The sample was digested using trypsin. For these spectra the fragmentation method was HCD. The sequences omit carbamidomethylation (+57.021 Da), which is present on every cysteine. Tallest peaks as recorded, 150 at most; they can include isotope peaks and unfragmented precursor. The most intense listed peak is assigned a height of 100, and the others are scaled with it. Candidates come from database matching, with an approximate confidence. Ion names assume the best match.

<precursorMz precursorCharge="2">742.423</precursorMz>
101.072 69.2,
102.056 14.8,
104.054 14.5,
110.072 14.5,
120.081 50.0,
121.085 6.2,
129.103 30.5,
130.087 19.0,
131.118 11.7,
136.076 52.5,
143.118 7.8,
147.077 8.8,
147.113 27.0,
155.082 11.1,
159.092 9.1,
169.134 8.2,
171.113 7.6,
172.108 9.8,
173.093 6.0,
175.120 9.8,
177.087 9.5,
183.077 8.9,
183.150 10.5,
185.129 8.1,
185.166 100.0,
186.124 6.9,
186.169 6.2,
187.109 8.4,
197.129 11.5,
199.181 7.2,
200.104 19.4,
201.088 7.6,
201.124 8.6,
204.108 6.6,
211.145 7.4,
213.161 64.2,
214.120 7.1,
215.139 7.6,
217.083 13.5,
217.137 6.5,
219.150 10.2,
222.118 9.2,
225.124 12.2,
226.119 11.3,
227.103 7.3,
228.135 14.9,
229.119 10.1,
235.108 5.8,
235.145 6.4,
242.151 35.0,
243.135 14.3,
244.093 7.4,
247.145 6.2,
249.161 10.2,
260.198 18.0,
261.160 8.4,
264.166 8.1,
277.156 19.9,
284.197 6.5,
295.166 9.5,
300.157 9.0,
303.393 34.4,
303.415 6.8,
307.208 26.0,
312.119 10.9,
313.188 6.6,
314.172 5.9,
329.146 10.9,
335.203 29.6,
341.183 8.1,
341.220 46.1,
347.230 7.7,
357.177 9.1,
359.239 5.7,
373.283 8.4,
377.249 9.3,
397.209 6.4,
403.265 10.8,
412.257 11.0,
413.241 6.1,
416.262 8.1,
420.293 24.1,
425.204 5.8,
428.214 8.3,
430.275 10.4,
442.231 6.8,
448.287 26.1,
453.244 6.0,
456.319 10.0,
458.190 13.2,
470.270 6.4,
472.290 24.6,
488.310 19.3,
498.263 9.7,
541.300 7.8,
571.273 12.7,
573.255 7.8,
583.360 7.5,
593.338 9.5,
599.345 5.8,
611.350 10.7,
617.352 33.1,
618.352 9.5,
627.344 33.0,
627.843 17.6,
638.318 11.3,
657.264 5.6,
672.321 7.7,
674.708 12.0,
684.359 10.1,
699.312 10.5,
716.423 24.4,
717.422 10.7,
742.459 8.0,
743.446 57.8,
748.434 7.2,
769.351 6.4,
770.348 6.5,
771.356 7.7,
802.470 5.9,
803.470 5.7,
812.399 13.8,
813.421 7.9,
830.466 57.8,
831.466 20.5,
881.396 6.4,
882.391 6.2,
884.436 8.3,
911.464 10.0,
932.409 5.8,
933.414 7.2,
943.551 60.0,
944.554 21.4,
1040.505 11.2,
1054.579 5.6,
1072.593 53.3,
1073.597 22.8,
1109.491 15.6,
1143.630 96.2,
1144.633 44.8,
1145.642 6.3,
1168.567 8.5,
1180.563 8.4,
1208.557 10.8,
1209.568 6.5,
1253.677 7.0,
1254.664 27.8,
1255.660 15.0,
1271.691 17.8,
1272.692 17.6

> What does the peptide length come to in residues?
Length: 13 residues.

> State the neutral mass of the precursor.
1482.831 Da, from (m/z − 1.00728) × 2.

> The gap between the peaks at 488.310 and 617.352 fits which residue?
It works out to 129.042, which fits glutamate (E) (residue mass 129.043).

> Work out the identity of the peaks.
147.11	y1 +K
260.20	y2 +I
373.28	y3 +I
488.31	y4 +D
617.35	y5 +E
716.42	y6 +V
830.47	y7 +N
943.55	y8 +L
1072.59	y9 +E
1143.63	y10 +A
1271.69	y11 +Q
213.16	b2 +VL
341.22	b3 +Q
412.26	b4 +A
541.30	b5 +E
129.10	y1-H2O
130.09	y1-NH3
599.35	y5-H2O
1054.58	y9-H2O
1253.68	y11-H2O
1254.66	y11-NH3
627.34	y11-H2O++
185.17	a2
313.19	internal LQA
314.17	internal AEL
329.15	internal QAE
357.18	internal ELN
428.21	internal AELN
442.23	internal LQAE
458.19	internal NVED
101.07	imm(Q)
102.06	imm(E)
186.17	a2 isotope
618.35	y5 isotope
627.84	y11-H2O++ isotope
717.42	y6 isotope
831.47	y7 isotope
944.55	y8 isotope
1073.60	y9 isotope
1144.63	y10 isotope
1145.64	y10 2nd isotope
1255.66	y11-NH3 isotope
1272.69	y11 isotope

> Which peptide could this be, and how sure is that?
{"VLQAELNVEDIIK": "high"}

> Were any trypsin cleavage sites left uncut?
Zero.